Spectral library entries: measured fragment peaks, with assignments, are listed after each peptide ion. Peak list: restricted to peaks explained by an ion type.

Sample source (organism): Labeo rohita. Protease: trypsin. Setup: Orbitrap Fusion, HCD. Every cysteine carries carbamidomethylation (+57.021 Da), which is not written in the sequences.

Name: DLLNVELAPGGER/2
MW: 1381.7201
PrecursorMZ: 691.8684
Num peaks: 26
102.054 52 immonium E
127.086 42 int PG-28
155.080 49 int PG
175.117 166 y1
186.122 124 int NV-28
200.137 75 int LN-28
201.121 529 a2
214.117 77 int NV
228.132 318 int LN
229.116 616 b2
327.198 75 int LNV
341.215 182 int LLN
342.200 239 b3
439.217 96 b4-17
456.241 235 b4
498.226 116 y5-17
515.252 751 y5
555.307 126 b5
586.289 566 y6
699.372 550 y7
810.407 74 y8-18
828.411 999 y8
927.477 507 y9
1024.505 125 y10-17
1041.520 572 y10
1137.583 89 y11-17
Conf.: 0.99